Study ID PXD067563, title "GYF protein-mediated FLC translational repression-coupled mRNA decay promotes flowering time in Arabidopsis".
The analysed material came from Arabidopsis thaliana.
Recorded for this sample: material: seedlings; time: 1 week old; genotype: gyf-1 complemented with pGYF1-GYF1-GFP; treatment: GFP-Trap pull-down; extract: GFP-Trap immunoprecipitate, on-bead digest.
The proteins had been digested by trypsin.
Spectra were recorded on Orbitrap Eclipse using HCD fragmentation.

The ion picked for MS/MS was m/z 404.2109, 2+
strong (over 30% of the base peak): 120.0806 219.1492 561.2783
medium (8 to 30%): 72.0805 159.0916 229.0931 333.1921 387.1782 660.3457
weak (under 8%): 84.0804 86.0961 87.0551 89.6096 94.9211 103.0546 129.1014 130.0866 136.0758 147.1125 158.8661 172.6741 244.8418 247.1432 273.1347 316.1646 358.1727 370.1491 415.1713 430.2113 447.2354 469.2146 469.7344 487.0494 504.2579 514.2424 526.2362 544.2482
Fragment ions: 147.1125 [y1], 333.1921 [y2], 447.2354 [y3], 504.2579 [y4], 561.2783 [y5], 660.3457 [y6], 247.1432 [b2], 129.1014 [y1-H2O], 130.0866 [y1-NH3], 316.1646 [y2-NH3], 430.2113 [y3-NH3], 544.2482 [y5-NH3], 219.1492 [a2], 229.0931 [internal GGN], 415.1713 [internal GGNW], 72.0805 [imm(V)], 84.0804 [imm(K-NH3)], 87.0551 [imm(N)], 120.0806 [imm(F)], 159.0916 [imm(W)]
Top hit: FVGGNWK 0.99
Modifications: none | Molecular formula: C39H54N10O9 | Theoretical neutral mass: 806.4075 Da | Measured neutral mass: 806.407 Da | Specificity: one end was not made by the enzyme | Order taken from the database: none